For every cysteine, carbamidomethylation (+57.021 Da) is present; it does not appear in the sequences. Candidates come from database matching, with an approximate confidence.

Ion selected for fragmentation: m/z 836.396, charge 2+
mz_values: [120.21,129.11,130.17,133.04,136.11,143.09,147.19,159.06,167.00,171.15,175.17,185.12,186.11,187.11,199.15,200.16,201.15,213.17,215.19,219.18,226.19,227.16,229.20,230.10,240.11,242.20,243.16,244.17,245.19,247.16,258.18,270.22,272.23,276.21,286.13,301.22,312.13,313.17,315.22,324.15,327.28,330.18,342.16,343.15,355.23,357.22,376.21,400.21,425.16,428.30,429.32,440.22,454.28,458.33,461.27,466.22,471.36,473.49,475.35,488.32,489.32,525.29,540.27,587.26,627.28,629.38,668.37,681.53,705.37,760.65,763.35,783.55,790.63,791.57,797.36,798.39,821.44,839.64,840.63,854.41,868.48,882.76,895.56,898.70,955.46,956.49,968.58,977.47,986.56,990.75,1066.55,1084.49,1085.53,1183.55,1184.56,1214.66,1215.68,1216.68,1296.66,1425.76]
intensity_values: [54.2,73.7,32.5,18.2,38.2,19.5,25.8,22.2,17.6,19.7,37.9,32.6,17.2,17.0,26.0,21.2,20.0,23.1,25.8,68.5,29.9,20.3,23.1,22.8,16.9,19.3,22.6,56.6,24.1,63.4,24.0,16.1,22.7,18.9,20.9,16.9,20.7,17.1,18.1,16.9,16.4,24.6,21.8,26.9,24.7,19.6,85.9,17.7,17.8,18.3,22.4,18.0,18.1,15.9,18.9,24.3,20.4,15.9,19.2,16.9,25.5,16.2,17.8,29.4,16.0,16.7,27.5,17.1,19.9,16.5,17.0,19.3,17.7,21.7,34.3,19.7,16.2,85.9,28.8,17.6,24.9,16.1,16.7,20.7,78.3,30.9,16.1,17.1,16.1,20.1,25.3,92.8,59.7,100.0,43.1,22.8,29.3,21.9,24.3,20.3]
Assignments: 175.17 -> y1 +R | 466.22 -> y3 +YQ | 668.37 -> y5 +SD | 797.36 -> y6 +E | 868.48 -> y7 +A | 955.46 -> y8 +S | 1084.49 -> y9 +E | 1183.55 -> y10 +V | 1296.66 -> y11 +I | 1425.76 -> y12 +E | 247.16 -> b2 +FV | 376.21 -> b3 +E | 489.32 -> b4 +I | 286.13 -> y2-NH3 | 229.20 -> b2-H2O | 471.36 -> b4-H2O | 986.56 -> b9-H2O | 219.18 -> a2 | 461.27 -> a4 | 136.11 -> imm(Y) | 798.39 -> y6 13C | 956.49 -> y8 13C | 1085.53 -> y9 13C | 1184.56 -> y10 13C
Best candidate: FVEIVESAESDYQR
Posterior probability: 0.99
Chemical formula: C73H110N18O27
Protein: F-actin-capping protein subunit alpha (A0A913WUY5)
Location: 273-286
Residues whose order the peaks leave open: F1-V2, S10-D11, Y12-Q13

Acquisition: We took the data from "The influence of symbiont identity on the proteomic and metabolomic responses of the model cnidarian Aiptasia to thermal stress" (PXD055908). Sample organism: Exaiptasia diaphana. Sample conditions: material: host tissue fraction (symbionts removed). Proteins were cut into peptides with trypsin. The mass spectrometer used was Orbitrap Fusion Lumos, with HCD as the fragmentation method. Expect fragment mass errors of up to 0.5 m/z.